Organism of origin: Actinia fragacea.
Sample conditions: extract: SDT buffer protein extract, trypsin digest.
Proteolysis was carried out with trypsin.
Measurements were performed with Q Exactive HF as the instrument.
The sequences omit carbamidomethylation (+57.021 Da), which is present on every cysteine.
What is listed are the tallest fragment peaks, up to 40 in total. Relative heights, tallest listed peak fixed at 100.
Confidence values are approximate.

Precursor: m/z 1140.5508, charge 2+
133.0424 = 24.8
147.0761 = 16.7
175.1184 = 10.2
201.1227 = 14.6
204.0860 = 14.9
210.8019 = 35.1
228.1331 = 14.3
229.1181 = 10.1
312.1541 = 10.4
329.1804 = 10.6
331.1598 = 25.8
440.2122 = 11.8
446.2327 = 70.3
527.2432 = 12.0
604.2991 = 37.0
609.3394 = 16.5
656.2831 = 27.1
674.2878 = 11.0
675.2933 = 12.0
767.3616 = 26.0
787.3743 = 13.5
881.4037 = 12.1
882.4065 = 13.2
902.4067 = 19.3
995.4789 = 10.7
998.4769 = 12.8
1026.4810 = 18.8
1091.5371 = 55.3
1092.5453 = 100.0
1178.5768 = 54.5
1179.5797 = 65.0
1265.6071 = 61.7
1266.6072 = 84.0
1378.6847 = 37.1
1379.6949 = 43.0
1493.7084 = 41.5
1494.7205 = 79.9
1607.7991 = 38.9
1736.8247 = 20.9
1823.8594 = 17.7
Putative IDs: {"AGVETSEIDLSSPLNYGTPSSR": "99%"}
Matched intensity: 61%; Protein match: DNA replication licensing factor MCM4 (LOC116296434, A0A6P8I6H4); Location: 86-107; Observed mass: 2279.087 Da
Fragment ions: y1 175.1184, int LS 201.1227, b3 228.1331, int VE 229.1181, b5-H2O 440.2122, y4 446.2327, b6-H2O 527.2432, y6 604.2991, b7-H2O 656.2831, b7 674.2878, y7 767.3616, b8 787.3743, y8 881.4037, y8 iso1 882.4065, b9 902.4067, y10 1091.5371, y11 1178.5768, y11 iso1 1179.5797, y12 1265.6071, y12 iso1 1266.6072, y13 1378.6847, y13 iso1 1379.6949, y14 1493.7084